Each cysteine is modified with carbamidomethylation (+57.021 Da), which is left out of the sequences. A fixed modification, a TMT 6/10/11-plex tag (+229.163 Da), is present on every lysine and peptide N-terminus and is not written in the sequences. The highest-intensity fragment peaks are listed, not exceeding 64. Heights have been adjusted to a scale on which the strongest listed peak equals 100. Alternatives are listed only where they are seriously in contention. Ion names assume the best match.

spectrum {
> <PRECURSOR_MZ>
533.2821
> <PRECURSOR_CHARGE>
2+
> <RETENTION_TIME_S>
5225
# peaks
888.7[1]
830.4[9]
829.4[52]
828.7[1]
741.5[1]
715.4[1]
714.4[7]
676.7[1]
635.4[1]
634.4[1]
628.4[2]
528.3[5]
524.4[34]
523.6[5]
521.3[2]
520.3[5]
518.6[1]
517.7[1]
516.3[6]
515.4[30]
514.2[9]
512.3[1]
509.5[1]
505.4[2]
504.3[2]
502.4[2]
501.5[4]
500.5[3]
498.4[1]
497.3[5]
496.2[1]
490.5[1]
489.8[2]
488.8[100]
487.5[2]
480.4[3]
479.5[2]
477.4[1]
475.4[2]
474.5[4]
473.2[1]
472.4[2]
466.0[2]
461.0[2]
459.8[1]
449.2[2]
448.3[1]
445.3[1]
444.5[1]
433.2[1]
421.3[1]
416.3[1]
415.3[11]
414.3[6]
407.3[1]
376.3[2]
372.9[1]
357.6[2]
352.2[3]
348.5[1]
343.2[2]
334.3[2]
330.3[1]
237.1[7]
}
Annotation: [(237.1, "y2"), (352.2, "y3"), (343.2, "b1"), (414.3, "b2"), (528.3, "b3"), (714.4, "b4"), (829.4, "b5"), (520.3, "y4-H2O"), (524.4, "parent-H2O²⁺"), (715.4, "b4 iso1"), (830.4, "b5 iso1")]
Ranking:
1. LANWDFA | 0.95
Mods: only the fixed ones
Elemental formula: C48[13C]4H73N10[15N]O13
Calculated monoisotopic mass: 1064.5494 Da
Matched intensity: 35%
Cleavages seen: 5 of 6
Measured neutral mass: 1064.550 Da

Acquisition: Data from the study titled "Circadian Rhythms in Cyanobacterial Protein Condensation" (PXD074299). Sample origin: Synechococcus elongatus PCC 7942 = FACHB-805. Sample details: strain: PCC 7942; time: dawn; extract: insoluble pellet fraction. Proteolytic enzyme: trypsin. The peptide ions were fragmented by CID; the mass spectrometer was Orbitrap Fusion Lumos. Fragment tolerance: 0.5 m/z.